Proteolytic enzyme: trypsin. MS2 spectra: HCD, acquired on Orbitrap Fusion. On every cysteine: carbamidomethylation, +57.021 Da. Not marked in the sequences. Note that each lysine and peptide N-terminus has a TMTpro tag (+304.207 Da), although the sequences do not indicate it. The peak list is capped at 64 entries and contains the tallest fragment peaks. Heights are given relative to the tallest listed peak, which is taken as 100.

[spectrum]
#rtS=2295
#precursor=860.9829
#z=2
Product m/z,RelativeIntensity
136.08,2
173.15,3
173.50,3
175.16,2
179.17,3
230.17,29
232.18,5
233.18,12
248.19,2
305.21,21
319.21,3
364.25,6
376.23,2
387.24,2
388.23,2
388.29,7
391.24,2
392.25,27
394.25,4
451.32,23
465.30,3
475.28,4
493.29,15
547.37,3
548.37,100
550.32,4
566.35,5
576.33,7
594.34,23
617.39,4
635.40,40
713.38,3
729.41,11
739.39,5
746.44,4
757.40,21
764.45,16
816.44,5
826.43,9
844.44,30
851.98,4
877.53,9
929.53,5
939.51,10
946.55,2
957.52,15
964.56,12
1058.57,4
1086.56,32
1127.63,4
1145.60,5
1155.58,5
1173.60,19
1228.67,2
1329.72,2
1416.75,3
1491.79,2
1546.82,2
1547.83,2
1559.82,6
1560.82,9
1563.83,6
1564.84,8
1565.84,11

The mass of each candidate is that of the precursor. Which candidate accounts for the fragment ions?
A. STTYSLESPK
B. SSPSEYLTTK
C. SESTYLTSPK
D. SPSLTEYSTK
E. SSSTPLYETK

A, peptide STTYSLESPK.

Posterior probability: 0.99
Fragment annotation: 548.37 y2, 635.40 y3, 1086.56 b7, 844.44 b5, 392.25 b1, 594.34 b3, 451.32 y1, 305.21 intact tag, 757.40 b4, 1173.60 b8, 764.45 y4, 493.29 b2, 957.52 b6, 964.56 y6, 729.41 a4, 939.51 b6-H2O, 826.43 b5-H2O, 877.53 y5, 576.33 b3-H2O, 364.25 a1, 929.53 a6, 816.44 a5, 1155.58 b8-H2O, 739.39 b4-H2O, 1145.60 a8, 566.35 a3, 617.39 y3-H2O, 1127.63 y7, 1058.57 a7, 475.28 b2-H2O, 746.44 y4-H2O, 851.98 precursor-H2O^2, 465.30 a2, 1329.72 y9, 946.55 y6-H2O, 1228.67 y8, 136.08 immonium Y